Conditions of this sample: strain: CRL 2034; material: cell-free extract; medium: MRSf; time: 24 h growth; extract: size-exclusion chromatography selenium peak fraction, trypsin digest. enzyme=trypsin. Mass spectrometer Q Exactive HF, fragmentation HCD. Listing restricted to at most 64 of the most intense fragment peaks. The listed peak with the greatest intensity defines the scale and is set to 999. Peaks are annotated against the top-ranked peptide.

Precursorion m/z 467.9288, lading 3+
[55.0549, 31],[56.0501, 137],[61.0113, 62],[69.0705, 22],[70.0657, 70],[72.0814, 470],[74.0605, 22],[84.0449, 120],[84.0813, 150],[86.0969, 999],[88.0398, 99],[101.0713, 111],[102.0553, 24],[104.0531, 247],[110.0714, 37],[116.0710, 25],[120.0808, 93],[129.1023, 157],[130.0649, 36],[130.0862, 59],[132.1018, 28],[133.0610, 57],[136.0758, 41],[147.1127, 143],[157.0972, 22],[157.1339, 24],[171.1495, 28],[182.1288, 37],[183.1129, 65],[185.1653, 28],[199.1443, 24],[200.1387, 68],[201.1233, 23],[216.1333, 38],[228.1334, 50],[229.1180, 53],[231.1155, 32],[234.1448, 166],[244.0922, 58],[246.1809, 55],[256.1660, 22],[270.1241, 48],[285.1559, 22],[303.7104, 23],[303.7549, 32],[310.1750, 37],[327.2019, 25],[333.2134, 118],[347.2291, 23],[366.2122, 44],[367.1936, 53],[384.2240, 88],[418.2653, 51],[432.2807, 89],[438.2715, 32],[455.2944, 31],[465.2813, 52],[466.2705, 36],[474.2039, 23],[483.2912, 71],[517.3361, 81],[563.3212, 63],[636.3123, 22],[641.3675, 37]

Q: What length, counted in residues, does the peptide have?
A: 13 residues in total.

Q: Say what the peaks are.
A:
y1 +K: 147.11
y1 2+: 74.06
y2 +S: 234.14
y3 +V: 333.21
y4 +V: 432.28
y5 +M: 563.32
b2 +QV: 228.13
b3 +V: 327.20
b4 +G: 384.22
b5 +V: 483.29
y1-H2O: 129.10
y1-NH3: 130.09
y2-H2O: 216.13
b3-NH3: 310.18
b4-H2O: 366.21
b4-NH3: 367.19
b5-H2O: 465.28
b5-NH3: 466.27
a1: 101.07
a2: 200.14
a5: 455.29
int(VG): 157.10
int(VV-CO): 171.15
int(VV): 199.14
int(LD-CO): 201.12
int(LD): 229.12
int(MV): 231.12
int(DQ): 244.09
int(VVG): 256.17
int(DQMV): 474.20
imm(V): 72.08
imm(Q-NH3): 84.04
imm(K-NH3): 84.08
imm(L/I): 86.10
imm(D): 88.04
imm(M): 104.05

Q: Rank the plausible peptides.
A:
1. QVVGVLDQMVVSK: secure

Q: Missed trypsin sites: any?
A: No.

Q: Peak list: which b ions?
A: b2, b3, b4 and b5.